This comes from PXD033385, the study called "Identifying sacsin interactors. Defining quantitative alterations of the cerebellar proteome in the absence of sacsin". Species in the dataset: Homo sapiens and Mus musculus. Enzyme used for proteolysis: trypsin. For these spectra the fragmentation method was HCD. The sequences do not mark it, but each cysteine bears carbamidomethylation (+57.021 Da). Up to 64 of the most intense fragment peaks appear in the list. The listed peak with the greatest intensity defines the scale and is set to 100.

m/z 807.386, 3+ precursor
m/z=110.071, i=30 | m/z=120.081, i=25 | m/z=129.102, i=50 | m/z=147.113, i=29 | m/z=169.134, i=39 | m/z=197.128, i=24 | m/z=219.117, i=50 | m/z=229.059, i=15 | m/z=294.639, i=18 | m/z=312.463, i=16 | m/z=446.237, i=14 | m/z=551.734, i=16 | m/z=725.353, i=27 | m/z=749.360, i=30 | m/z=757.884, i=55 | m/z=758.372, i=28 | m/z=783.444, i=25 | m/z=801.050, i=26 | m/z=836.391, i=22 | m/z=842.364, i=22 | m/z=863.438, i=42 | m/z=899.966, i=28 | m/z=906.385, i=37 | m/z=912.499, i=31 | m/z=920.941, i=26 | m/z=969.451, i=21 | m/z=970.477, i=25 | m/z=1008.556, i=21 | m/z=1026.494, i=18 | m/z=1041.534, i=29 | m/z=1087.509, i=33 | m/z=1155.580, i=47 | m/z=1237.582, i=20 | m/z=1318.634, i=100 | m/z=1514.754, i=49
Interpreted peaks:
- y(1), 147.113
- y(6), 783.444
- y(7), 912.499
- y(8), 1041.534
- y(9), 1155.580
- y(10), 1318.634
- y(12), 1514.754
- y(12)^2, 757.884
- y(15)^2, 899.966
- y(18)^2, 1087.509
- y(18)^3, 725.353
- y(19)^3, 758.372
- b(8), 906.385
- y(1)-H2O, 129.102
- y(12)-NH3^2, 749.360
- a(2), 219.117
- internal PV-CO, 169.134
- internal PV, 197.128
- F immonium, 120.081
Hits:
1. M[Oxidation]VM[Oxidation]NNGLNPVYNEESFVFRK (highly likely, 90%)
Modifications: oxidation on M1 and oxidation on M3; Formula: C106H162N28O33S2; Cleavages seen: 10 of 19; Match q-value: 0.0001; Residues the ladder does not order: M3-N5, G6-N8, P9-V10, S15-R19